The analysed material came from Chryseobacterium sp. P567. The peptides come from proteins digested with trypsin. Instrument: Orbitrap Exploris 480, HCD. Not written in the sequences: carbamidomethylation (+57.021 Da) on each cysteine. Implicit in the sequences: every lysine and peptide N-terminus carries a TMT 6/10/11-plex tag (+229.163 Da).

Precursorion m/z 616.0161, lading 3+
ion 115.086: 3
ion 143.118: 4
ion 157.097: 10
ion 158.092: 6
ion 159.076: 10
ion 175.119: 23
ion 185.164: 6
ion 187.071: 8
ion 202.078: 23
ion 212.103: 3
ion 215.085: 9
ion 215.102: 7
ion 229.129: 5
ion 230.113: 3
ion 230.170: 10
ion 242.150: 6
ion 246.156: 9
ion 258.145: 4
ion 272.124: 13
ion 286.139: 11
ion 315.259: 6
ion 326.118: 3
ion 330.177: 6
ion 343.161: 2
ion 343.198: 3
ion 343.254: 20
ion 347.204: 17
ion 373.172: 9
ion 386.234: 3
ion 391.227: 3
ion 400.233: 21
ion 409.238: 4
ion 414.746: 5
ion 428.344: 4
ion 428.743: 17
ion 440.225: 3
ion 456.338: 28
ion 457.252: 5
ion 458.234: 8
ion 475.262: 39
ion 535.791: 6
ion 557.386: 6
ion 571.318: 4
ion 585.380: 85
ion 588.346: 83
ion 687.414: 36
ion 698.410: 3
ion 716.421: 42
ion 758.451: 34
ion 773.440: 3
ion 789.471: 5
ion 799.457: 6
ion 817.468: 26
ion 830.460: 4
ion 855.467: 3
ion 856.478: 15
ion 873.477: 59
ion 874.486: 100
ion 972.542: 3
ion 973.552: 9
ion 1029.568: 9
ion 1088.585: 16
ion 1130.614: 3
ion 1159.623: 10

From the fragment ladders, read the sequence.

The uncharged mass of the precursor at m/z 616.0161 (3+) is 1845.026 Da.

In the y series, reading runs from the C-terminus and begins at water plus a proton (19.018):
y1 175.119: +156.101 = R
y2 246.156: +71.037 = A
y3 347.204: +101.048 = T
y4 475.262: +128.058 = Q
y5 588.346: +113.084 = L/I
y6 687.414: +99.068 = V
y7 758.451: +71.037 = A
y8 873.477: +115.026 = D
y9 972.542: +99.065 = V
y10 1029.568: +57.026 = G
y11 1130.614: +101.046 = T
What remains between the final y ion and the whole peptide (MH+)? 715.42 = a stretch that the mass alone does not identify

b series, reading in from the N-terminus, initial value a proton (1.007):
b1 343.254: +342.247 = L/I with the terminal +229.16
b2 456.338: +113.084 = L/I
b3 585.380: +129.042 = E
b4 716.421: +131.041 = M
b5 817.468: +101.047 = T
b6 874.486: +57.018 = G
b7 973.552: +99.066 = V
b8 1088.585: +115.033 = D
b9 1159.623: +71.038 = A

Peptide: LIEMTGVDAVIQTAR | calculated mass: 1845.023 Da. Telling L from I takes more than these masses.

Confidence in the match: 99%
Peak labels: 175.119 (y1), 246.156 (y2), 347.204 (y3), 475.262 (y4), 588.346 (y5), 687.414 (y6), 758.451 (y7), 873.477 (y8), 972.542 (y9), 1029.568 (y10), 1130.614 (y11), 343.254 (b1), 456.338 (b2), 585.380 (b3), 716.421 (b4), 817.468 (b5), 874.486 (b6), 973.552 (b7), 1088.585 (b8), 1159.623 (b9), 158.092 (y1-NH3), 229.129 (y2-NH3), 330.177 (y3-NH3), 457.252 (y4-H2O), 458.234 (y4-NH3), 571.318 (y5-NH3), 855.467 (y8-H2O), 698.410 (b4-H2O), 799.457 (b5-H2O), 856.478 (b6-H2O), 315.259 (a1), 428.344 (a2), 557.386 (a3), 789.471 (a5), 157.097 (GV internal), 159.076 (TG internal), 187.071 (DA internal), 212.103 (QT-H2O internal), 215.102 (VD internal), 230.113 (QT internal), 242.150 (IQ internal), 258.145 (TGV internal), 272.124 (GVD internal), 286.139 (VDA internal), 343.161 (GVDA internal), 343.198 (IQT internal), 373.172 (TGVD internal), 230.170 (tag ion)